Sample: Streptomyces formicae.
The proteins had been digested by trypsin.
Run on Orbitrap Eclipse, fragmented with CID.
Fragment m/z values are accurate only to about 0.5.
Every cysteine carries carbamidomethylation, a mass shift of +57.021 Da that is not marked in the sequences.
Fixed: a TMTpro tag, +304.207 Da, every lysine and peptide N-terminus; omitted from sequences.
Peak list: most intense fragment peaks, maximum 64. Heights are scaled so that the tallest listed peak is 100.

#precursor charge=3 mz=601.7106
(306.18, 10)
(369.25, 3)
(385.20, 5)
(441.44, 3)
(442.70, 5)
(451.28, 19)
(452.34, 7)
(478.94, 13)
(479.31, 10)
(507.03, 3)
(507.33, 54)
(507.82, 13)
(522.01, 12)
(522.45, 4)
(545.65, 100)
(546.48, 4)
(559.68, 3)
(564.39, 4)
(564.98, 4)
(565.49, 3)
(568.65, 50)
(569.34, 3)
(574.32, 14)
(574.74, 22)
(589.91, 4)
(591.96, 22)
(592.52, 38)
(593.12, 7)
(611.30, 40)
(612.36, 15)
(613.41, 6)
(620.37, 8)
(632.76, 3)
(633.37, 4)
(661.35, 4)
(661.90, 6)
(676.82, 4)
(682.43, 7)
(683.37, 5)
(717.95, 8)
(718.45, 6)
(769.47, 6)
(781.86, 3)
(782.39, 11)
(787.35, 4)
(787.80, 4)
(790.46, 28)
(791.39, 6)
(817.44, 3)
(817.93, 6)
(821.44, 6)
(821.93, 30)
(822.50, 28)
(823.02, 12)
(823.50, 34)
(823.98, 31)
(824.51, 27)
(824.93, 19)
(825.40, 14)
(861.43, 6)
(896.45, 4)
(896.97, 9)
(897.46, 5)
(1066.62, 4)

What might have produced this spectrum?
KFEPELK (very strong, 98%)

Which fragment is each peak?
y1 = 451.28; y2 = 564.39; y4 = 790.46; y6 = 1066.62; b3++ = 507.33; b5++ = 620.37; b5-H2O++ = 611.30; y1 isotope = 452.34; y4 isotope = 791.39

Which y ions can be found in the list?
y1, y2, y4 and y6.

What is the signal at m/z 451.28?
m/z 451.28 is y1: the last residue (K), charge 1+.